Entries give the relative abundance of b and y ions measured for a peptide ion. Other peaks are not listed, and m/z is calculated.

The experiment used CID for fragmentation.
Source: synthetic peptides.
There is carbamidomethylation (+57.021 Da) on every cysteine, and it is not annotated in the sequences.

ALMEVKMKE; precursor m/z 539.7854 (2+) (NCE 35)
185.13 | 13% = b2+
276.16 | 9% = y2+
316.17 | 4% = b3+
317.68 | 2% = y5++
382.20 | 3% = y6++
407.20 | 16% = y3+
445.21 | 10% = b4+
447.72 | 100% = y7++
466.26 | 10% = b8++
504.27 | 27% = y8++
535.29 | 2% = y4+
544.28 | 4% = b5+
634.36 | 29% = y5+
672.37 | 2% = b6+
763.40 | 31% = y6+
803.42 | 17% = b7+
894.44 | 48% = y7+
931.51 | 15% = b8+

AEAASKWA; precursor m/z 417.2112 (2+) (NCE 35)
201.09 | 57% = b2+
272.12 | 12% = b3+
276.13 | 9% = y2+
317.17 | 3% = y6++
343.16 | 10% = b4+
372.69 | 27% = b7++
381.69 | 5% = y7++
404.23 | 6% = y3+
430.19 | 3% = b5+
491.26 | 16% = y4+
558.29 | 8% = b6+
562.30 | 24% = y5+
633.34 | 100% = y6+
744.37 | 14% = b7+

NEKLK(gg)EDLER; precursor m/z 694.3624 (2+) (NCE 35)
244.09 | 4% = b2+
304.16 | 4% = y2+
372.19 | 5% = b3+
417.25 | 38% = y3+
452.23 | 1% = y6++
485.27 | 21% = b4+
486.24 | 4% = b7++
508.77 | 3% = y7++
532.27 | 23% = y4+
572.82 | 100% = y8++
607.31 | 1% = b9++
637.34 | 50% = y9++
661.32 | 38% = y5+
727.41 | 11% = b5+
856.45 | 10% = b6+
903.45 | 71% = y6+
971.48 | 21% = b7+
1016.54 | 56% = y7+
1084.56 | 3% = b8+
1144.63 | 10% = y8+
1213.61 | 8% = b9+

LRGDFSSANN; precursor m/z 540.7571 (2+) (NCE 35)
247.10 | 25% = y2+
270.19 | 8% = b2+
318.14 | 9% = y3+
382.19 | 3% = b7++
405.17 | 17% = y4+
417.71 | 15% = b8++
442.24 | 13% = b4+
474.73 | 100% = b9++
484.22 | 15% = y9++
492.20 | 19% = y5+
589.31 | 39% = b5+
639.27 | 8% = y6+
676.34 | 44% = b6+
763.37 | 40% = b7+
811.32 | 7% = y8+
834.41 | 75% = b8+
948.45 | 41% = b9+

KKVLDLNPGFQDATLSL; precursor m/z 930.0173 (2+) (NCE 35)
356.27 | 2% = b3+
433.27 | 1% = y4+
469.35 | 5% = b4+
504.30 | 2% = y5+
584.38 | 17% = b5+
678.37 | 4% = b12++
697.46 | 21% = b6+
713.89 | 4% = b13++
747.39 | 7% = y7+
764.41 | 30% = b14++
811.50 | 94% = b7+
820.95 | 100% = b15++
864.47 | 77% = b16++
865.97 | 8% = y16++
894.46 | 3% = y8+
908.56 | 7% = b8+
965.58 | 3% = b9+
1048.53 | 72% = y10+
1112.65 | 14% = b10+
1162.57 | 12% = y11+
1240.70 | 10% = b11+
1275.66 | 10% = y12+
1355.73 | 16% = b12+
1390.68 | 1% = y13+
1426.77 | 9% = b13+
1503.77 | 3% = y14+
1527.82 | 3% = b14+
1602.84 | 2% = y15+

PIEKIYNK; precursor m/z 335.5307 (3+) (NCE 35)
147.11 | 8% = y1+
211.14 | 15% = b2+
212.61 | 2% = y3++
234.64 | 4% = b4++
261.16 | 10% = y2+
269.16 | 25% = y4++
291.19 | 19% = b5++
340.19 | 8% = b3+
372.72 | 4% = b6++
397.72 | 37% = y6++
424.22 | 50% = y3+
429.74 | 4% = b7++
454.27 | 100% = y7++
468.28 | 15% = b4+
537.30 | 13% = y4+
665.40 | 6% = y5+

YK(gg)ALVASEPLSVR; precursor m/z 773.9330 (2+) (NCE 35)
274.19 | 2% = y2+
361.22 | 5% = y3+
406.21 | 24% = b2+
474.30 | 2% = y4+
477.25 | 22% = b3+
479.27 | 1% = y9++
488.76 | 1% = b8++
535.81 | 4% = y10++
571.36 | 52% = y5+
590.33 | 29% = b4+
689.40 | 72% = b5+
692.40 | 6% = y12++
700.40 | 21% = y6+
760.44 | 28% = b6+
787.43 | 44% = y7+
847.47 | 11% = b7+
858.47 | 100% = y8+
957.54 | 53% = y9+
976.51 | 24% = b8+
1070.62 | 32% = y10+
1073.56 | 1% = b9+
1141.66 | 63% = y11+
1186.65 | 4% = b10+
1273.68 | 1% = b11+
1372.75 | 5% = b12+

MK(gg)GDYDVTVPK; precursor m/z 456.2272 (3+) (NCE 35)
147.11 | 2% = y1+
222.64 | 3% = y4++
244.17 | 13% = y2+
272.18 | 10% = y5++
273.62 | 1% = b4++
329.69 | 5% = y6++
343.23 | 20% = y3+
355.15 | 5% = b5++
374.19 | 4% = b2+
411.22 | 6% = y7++
412.67 | 35% = b6++
431.21 | 3% = b3+
444.28 | 100% = y4+
462.20 | 1% = b7++
497.25 | 3% = y9++
512.72 | 10% = b8++
543.35 | 17% = y5+
546.23 | 5% = b4+
562.26 | 5% = b9++
610.78 | 3% = b10++
618.32 | 2% = y10++
658.38 | 6% = y6+
709.30 | 5% = b5+
824.32 | 24% = b6+
923.39 | 2% = b7+

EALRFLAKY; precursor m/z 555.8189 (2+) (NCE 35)
182.08 | 28% = y1+
201.09 | 5% = b2+
310.18 | 24% = y2+
365.72 | 3% = b6++
381.21 | 12% = y3+
399.24 | 3% = y6++
401.23 | 2% = b7++
455.78 | 8% = y7++
465.28 | 60% = b8++
470.27 | 11% = b4+
491.30 | 16% = y8++
494.30 | 4% = y4+
617.34 | 6% = b5+
641.37 | 2% = y5+
730.42 | 39% = b6+
797.47 | 2% = y6+
801.46 | 100% = b7+
910.55 | 3% = y7+
929.56 | 25% = b8+

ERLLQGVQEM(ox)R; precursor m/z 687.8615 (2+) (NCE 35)
286.15 | 6% = b2+
322.15 | 22% = y2+
399.24 | 3% = b3+
451.20 | 3% = y3+
488.75 | 3% = y8++
512.32 | 5% = b4+
527.29 | 2% = b9++
579.26 | 6% = y4+
623.34 | 55% = y10++
640.38 | 12% = b5+
697.40 | 3% = b6+
735.35 | 12% = y6+
796.47 | 12% = b7+
863.40 | 8% = y7+
924.53 | 17% = b8+
976.49 | 5% = y8+
1053.57 | 100% = b9+
1089.57 | 11% = y9+
1200.60 | 8% = b10+

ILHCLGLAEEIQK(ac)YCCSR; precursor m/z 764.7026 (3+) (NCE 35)
262.15 | 4% = y2+
347.69 | 1% = b6++
364.23 | 1% = b3+
373.14 | 2% = y5++
404.23 | 1% = b7++
422.18 | 12% = y3+
439.75 | 1% = b8++
458.19 | 13% = y6++
504.27 | 3% = b9++
522.22 | 7% = y7++
524.26 | 3% = b4+
568.79 | 17% = b10++
578.77 | 6% = y8++
582.21 | 28% = y4+
625.33 | 6% = b11++
637.35 | 5% = b5+
643.29 | 7% = y9++
689.36 | 100% = b12++
694.37 | 3% = b6+
707.81 | 5% = y10++
743.33 | 19% = y11++
745.28 | 50% = y5+
774.42 | 6% = b13++
799.87 | 8% = y12++
807.45 | 4% = b7+
828.38 | 2% = y13++
855.95 | 19% = b14++
878.49 | 5% = b8+
884.92 | 1% = y14++
915.38 | 18% = y6+
935.96 | 16% = b15++
964.94 | 1% = y15++
1007.53 | 6% = b9+
1015.98 | 8% = b16++
1033.47 | 2% = y16++
1043.44 | 20% = y7+
1059.49 | 12% = b17++
1136.58 | 9% = b10+
1156.52 | 4% = y8+
1249.66 | 4% = b11+
1285.57 | 1% = y9+
1377.72 | 2% = b12+